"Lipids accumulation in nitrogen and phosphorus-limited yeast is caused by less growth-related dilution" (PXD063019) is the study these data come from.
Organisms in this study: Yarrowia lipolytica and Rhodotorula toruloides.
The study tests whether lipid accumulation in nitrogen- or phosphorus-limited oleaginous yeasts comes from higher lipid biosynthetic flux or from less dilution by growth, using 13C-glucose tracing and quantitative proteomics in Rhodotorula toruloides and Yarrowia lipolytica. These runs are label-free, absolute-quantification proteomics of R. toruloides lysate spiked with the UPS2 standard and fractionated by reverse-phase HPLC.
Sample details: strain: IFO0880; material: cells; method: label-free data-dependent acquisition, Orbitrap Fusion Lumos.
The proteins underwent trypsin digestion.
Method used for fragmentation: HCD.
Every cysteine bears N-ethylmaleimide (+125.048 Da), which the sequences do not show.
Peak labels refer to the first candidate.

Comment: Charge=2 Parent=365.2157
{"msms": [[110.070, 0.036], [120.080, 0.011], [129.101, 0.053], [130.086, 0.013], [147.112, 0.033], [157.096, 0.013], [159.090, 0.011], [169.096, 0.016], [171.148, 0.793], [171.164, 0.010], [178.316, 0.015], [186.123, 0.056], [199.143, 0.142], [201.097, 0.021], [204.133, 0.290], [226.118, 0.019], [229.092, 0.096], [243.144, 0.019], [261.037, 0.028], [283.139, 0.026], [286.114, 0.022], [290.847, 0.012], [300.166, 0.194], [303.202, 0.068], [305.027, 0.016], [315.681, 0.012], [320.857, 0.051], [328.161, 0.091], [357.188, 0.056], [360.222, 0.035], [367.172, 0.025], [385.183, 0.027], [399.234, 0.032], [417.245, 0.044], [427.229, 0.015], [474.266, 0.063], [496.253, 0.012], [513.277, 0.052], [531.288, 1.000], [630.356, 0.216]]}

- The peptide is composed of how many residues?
  A total of 9 residues.

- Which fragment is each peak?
    129.101 y1-H2O+
  130.086 y1-NH3+
  147.112 y1+
  157.096 VG internal
  171.148 a2+
  186.123 y2-H2O+
  199.143 b2+
  204.133 y2+
  229.092 GGGG internal
  303.202 y3+
  315.681 y8++
  360.222 y4+
  399.234 a6+
  417.245 y5+
  427.229 b6+
  474.266 y6+
  531.288 y7+
  630.356 y8+

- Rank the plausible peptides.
  VVGGGGVGK
Probability correct: 99%
Alternative assignments: -

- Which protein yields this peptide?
  Ras family-domain-containing protein (B0I71DRAFT_129231, A0A1H6Q5F7, Yarrowia lipolytica), residues 12 to 20; the same sequence is also encoded elsewhere (other genes: 4).